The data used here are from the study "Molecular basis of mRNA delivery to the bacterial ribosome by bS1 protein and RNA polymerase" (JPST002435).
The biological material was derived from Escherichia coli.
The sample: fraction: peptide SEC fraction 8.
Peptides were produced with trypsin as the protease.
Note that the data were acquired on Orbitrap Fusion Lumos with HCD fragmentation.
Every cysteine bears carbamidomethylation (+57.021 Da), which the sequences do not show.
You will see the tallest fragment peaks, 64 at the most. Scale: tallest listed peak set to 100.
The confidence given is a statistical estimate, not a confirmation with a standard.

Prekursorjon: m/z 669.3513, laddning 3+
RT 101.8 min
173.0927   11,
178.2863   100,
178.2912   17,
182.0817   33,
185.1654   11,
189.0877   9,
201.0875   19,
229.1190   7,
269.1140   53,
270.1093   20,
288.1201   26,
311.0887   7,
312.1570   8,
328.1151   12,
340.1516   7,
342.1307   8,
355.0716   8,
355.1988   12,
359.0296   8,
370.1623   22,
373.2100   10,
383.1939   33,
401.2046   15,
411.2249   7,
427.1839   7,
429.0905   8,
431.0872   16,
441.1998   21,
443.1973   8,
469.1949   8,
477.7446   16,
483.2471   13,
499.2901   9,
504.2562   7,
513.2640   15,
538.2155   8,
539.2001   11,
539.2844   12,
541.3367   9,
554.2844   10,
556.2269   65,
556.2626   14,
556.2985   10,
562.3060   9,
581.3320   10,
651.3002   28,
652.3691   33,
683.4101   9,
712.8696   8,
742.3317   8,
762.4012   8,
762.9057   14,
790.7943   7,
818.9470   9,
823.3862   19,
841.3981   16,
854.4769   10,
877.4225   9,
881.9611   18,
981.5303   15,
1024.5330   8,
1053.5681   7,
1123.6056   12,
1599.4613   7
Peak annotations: 182.0817 (y1 +Y) | 269.1140 (y2 +S) | 370.1623 (y3 +T) | 483.2471 (y4 +L) | 981.5303 (y10) | 201.0875 (b2 +AE) | 288.1201 (b3 +S) | 401.2046 (b4 +I) | 742.3317 (b7 +PED) | 841.3981 (b8 +V) | 270.1093 (b3-H2O) | 383.1939 (b4-H2O) | 823.3862 (b8-H2O) | 173.0927 (a2) | 373.2100 (a4) | 342.1307 (int. PED) | 441.1998 (int. PEDV) | 554.2844 (int. PEDVI)
Candidate peptides:
  AESIPEDVIAGASALVLTSY: confident, 99%
Chemical formula: C89H144N20O32
Explained intensity: 36%
Backbone bonds with an ion: 10 of 19
Protein: Guanosine-inosine kinase (gsk, P0AEW8)
Location: 176-195
Neutral mass: 2005.032 Da
Cleavage: one end was not made by the enzyme
Order taken from the database: A1-E2, P5-D7, I9-A10, G11-V16